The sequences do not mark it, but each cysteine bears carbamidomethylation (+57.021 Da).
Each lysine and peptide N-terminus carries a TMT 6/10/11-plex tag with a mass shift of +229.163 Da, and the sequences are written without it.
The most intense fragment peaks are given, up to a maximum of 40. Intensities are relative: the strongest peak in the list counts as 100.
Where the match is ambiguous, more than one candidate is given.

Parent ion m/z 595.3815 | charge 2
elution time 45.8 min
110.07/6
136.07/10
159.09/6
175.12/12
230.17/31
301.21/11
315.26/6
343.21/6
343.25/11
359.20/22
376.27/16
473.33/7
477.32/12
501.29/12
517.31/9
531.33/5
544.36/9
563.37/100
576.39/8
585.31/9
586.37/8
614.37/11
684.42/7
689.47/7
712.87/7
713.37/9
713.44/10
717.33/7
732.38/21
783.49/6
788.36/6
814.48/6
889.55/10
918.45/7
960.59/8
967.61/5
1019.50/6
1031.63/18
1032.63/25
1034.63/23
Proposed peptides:
* AAELVTK (high, 99%)
PTMs: only the fixed ones
Calculated mass: 1188.7484 Da
Share of listed intensity explained: 27%
Cleavages seen: 5 of 6
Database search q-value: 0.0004
Precursor neutral mass: 1188.748 Da
Stretches of unproven order: A2-E3
Marked peaks:
* 376.27 = y1
* 477.32 = y2
* 576.39 = y3
* 689.47 = y4
* 889.55 = y6
* 301.21 = b1
* 501.29 = b3
* 614.37 = b4
* 713.44 = b5
* 814.48 = b6
* 586.37 = p-18^2
* 230.17 = cleaved tag

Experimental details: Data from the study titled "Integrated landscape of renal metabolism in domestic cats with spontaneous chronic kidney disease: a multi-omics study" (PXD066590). Derived from Felis catus. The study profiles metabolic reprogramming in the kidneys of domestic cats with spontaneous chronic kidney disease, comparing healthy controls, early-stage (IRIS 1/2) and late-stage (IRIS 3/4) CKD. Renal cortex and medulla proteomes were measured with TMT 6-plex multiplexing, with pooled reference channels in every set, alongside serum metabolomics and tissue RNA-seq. The sample: material: kidney cortex. Protease for the digest: trypsin. Measured on Orbitrap Fusion Lumos.